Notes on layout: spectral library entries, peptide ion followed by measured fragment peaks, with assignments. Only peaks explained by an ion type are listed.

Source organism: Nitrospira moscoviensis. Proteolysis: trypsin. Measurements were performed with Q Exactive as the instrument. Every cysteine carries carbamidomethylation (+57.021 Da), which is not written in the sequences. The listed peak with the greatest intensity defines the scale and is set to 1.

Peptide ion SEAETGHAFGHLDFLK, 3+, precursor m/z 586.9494
129.102|0.35 y1-H2O
130.086|0.26 y1-NH3
147.112|0.40 y1
189.086|1.00 a2
217.081|0.82 b2
260.195|0.14 y2
288.117|0.16 b3
296.136|0.07 internal-TGH
407.265|0.14 y3
413.191|0.07 internal-GHAF
522.289|0.10 y4
635.376|0.13 y5
771.891|0.10 y14 2+
772.393|0.11 y14 2+ 13C
829.454|0.16 y7
976.527|0.13 y8
1047.556|0.16 y9
Reliability: almost certain, 99%